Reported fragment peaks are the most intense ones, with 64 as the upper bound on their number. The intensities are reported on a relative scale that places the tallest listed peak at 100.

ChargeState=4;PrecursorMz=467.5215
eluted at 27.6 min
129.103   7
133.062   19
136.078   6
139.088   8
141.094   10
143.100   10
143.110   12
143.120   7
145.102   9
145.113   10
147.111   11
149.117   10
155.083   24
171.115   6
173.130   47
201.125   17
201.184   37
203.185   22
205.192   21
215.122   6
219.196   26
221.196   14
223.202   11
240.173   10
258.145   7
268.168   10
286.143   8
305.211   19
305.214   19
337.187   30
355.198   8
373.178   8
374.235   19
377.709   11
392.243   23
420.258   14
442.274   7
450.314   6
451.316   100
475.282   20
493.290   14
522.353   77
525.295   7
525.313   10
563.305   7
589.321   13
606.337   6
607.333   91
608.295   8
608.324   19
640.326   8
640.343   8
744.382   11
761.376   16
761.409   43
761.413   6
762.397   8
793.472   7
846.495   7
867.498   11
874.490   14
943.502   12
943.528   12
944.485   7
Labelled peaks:
- 451.316: y1
- 522.353: y2
- 793.472: y5
- 392.243: b1
- 493.290: b2
- 607.333: b3
- 761.409: b5
- 874.490: b6
- 475.282: b2-H2O
- 589.321: b3-H2O
- 744.382: b5-NH3
- 846.495: a6
- 258.145: int. GIS
- 355.198: int. PGIS
- 305.211: intact tag
Top hit: [iTRAQ8plex]-STNPGISIGDVAK[iTRAQ8plex] 99%
Modifications: an iTRAQ 8-plex tag on the N-terminus and an iTRAQ 8-plex tag on K13; Elemental formula: C67[13C]14H139N21[15N]2O26; Calculated mass: 1866.0672 Da; Matched intensity: 42%; Bonds covered: 8 of 12; Source protein: HMG box domain-containing protein (HMGB3, A0ABI7VTJ9); Taxon: Felis catus; Observed mass: 1866.057 Da

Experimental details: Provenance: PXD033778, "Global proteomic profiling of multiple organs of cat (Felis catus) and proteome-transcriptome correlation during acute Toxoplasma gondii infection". Species: Felis catus. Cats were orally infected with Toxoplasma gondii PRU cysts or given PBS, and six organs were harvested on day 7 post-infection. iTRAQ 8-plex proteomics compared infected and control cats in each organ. Experimental condition: time: 7 days post-infection. Enzyme used for proteolysis: trypsin. What were the spectra measured on? TripleTOF 5600.